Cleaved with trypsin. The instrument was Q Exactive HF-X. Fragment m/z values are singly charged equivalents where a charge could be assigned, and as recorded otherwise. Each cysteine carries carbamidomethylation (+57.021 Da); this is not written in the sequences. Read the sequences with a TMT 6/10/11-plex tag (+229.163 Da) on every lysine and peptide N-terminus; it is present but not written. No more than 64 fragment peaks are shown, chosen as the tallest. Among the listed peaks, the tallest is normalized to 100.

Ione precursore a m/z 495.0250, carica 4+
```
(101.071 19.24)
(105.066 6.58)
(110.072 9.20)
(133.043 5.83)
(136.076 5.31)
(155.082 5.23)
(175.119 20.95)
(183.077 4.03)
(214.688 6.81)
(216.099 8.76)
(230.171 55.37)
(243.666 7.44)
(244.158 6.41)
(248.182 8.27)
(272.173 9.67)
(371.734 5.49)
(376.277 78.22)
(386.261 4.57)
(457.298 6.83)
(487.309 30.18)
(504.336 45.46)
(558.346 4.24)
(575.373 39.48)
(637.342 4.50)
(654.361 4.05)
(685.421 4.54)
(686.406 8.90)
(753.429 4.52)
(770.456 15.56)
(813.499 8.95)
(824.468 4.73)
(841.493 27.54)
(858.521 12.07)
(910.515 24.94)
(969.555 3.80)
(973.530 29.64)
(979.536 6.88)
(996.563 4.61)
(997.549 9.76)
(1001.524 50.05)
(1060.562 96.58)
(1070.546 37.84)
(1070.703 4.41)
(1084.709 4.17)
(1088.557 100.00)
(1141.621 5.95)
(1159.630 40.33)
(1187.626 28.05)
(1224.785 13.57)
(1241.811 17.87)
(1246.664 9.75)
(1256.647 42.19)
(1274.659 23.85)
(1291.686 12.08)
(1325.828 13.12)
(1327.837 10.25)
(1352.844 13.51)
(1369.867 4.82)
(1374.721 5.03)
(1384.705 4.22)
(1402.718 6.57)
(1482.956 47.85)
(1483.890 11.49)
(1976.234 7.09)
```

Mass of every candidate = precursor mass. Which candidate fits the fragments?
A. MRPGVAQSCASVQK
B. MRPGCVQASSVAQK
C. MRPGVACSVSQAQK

C.

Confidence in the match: near certain
Ions assigned: 376.277 (y_1), 504.336 (y_2), 575.373 (y_3), 770.456 (b_5), 841.493 (b_6), 1001.524 (b_7), 1088.557 (b_8), 1187.626 (b_9), 1274.659 (b_10), 1402.718 (b_11), 487.309 (y_2-NH3), 244.158 (y_2-NH3++), 558.346 (y_3-NH3), 685.421 (y_4-H2O), 686.406 (y_4-NH3), 654.361 (b_4-NH3), 753.429 (b_5-NH3), 824.468 (b_6-NH3), 1070.546 (b_8-H2O), 1256.647 (b_10-H2O), 1384.705 (b_11-H2O), 813.499 (a_6), 973.530 (a_7), 1060.562 (a_8), 1159.630 (a_9), 1246.664 (a_10), 1374.721 (a_11), 155.082 (int PG), 216.099 (int SQ), 101.071 (Q immonium), 133.043 (C(cam) immonium), 230.171 (intact tag)